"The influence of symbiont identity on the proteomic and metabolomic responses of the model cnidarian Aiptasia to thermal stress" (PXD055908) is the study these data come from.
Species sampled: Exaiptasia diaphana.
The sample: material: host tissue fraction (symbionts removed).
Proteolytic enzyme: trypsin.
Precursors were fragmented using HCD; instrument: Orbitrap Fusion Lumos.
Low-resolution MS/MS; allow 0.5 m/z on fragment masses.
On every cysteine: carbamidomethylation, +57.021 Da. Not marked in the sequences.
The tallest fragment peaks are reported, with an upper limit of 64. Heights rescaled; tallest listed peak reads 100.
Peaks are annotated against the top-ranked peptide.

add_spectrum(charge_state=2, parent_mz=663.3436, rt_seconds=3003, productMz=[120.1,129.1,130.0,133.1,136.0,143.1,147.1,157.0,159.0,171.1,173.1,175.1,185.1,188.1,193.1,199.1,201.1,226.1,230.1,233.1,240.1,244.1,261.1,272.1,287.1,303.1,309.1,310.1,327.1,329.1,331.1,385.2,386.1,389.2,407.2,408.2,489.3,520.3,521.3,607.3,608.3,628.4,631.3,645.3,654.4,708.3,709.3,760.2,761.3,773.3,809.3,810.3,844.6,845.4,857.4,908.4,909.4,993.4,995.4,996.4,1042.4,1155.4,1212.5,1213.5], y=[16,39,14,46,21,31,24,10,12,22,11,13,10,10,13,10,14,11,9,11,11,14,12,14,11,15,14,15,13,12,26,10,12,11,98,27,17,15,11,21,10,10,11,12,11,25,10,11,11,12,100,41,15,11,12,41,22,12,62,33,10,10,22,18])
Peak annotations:
  147.1 y1 +K
  310.1 y2 +Y
  407.2 y3 +P
  520.3 y4 +L
  607.3 y5 +S
  708.3 y6 +T
  809.3 y7 +T
  908.4 y8 +V
  995.4 y9 +S
  1155.4 y10 +C
  1212.5 y11 +G
  171.1 b2 +LG
  331.1 b3 +C
  129.1 y1-H2O
  389.2 y3-H2O
  143.1 a2
  303.1 a3
  489.3 a5 or y9-H2O++
  654.4 precursor-H2O++
  136.0 Imm-Y
  408.2 y3 isotope
  608.3 y5 isotope
  709.3 y6 isotope
  810.3 y7 isotope
  909.4 y8 isotope
  996.4 y9 isotope
  1213.5 y11 isotope
Sequence: LGCSVTTSLPYK
Confidence: 0.99
Lower-ranked matches: none
PTMs: only the fixed ones
Calculated monoisotopic mass: 1324.6697 Da
Precursor mass error: +2.2 ppm
Bonds covered: 11 of 11
Taxon: Exaiptasia diaphana
Precursor neutral mass: 1324.673 Da